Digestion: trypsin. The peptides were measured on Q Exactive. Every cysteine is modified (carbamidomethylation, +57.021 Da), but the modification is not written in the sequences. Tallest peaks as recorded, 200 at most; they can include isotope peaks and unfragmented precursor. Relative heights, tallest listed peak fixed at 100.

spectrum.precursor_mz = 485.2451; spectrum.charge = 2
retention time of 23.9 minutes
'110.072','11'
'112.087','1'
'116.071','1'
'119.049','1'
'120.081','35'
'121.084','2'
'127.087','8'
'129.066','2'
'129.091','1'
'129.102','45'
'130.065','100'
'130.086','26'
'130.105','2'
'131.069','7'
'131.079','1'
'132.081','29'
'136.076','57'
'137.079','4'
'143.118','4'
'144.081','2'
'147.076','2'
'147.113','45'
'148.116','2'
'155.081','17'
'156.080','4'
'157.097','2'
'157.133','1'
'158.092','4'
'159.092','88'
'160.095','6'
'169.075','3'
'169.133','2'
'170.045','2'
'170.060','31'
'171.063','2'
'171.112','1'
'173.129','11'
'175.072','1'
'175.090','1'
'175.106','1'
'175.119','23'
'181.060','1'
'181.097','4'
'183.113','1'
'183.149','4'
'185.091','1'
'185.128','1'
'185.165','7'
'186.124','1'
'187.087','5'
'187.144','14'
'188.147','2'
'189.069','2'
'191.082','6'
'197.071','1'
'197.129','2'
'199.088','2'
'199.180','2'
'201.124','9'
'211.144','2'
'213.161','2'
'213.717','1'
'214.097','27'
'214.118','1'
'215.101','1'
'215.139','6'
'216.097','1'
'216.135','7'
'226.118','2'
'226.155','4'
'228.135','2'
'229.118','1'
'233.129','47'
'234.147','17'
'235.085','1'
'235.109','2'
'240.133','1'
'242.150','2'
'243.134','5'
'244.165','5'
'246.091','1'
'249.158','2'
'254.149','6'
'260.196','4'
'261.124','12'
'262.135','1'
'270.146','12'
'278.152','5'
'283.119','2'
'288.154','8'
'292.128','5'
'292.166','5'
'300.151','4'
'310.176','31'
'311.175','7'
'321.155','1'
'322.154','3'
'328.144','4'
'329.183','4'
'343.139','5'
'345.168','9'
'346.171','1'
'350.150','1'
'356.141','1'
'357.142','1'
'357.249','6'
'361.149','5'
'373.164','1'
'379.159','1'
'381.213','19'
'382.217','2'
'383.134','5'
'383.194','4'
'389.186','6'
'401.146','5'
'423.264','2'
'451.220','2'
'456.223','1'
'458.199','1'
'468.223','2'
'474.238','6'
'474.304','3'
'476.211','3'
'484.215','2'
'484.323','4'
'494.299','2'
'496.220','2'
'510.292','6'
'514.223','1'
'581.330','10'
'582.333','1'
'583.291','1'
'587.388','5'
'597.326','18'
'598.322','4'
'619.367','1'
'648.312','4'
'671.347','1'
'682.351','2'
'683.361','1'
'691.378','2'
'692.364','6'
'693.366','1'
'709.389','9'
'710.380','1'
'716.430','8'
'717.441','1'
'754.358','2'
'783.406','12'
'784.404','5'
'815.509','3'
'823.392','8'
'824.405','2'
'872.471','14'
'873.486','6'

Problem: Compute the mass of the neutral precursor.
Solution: 968.476 Da, obtained as 2 × (m/z − 1.00728).

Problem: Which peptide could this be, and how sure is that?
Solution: WWSSLYK
How sure: very high, 99%

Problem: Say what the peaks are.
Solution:
- 129.102: y1-H2O+
- 130.086: y1-NH3+
- 130.105: y1-H2O+ iso1
- 136.076: immonium Y
- 137.079: immonium Y iso1
- 147.113: y1+
- 148.116: y1+ iso1
- 159.092: immonium W
- 160.095: immonium W iso1
- 270.146: internal SSL-H2O
- 288.154: internal SSL
- 292.166: y2-H2O+
- 310.176: y2+
- 343.139: internal WSS-H2O
- 345.168: a2+
- 346.171: a2+ iso1
- 361.149: internal WSS
- 373.164: b2+
- 423.264: y3+
- 451.220: internal SSLY
- 474.238: internal WSSL
- 510.292: y4+
- 597.326: y5+
- 783.406: y6+
- 784.404: y6+ iso1
- 823.392: b6+

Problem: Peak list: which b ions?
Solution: b2 and b6.

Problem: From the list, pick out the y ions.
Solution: y1, y2, y3, y4, y5 and y6.

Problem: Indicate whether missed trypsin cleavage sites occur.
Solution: None.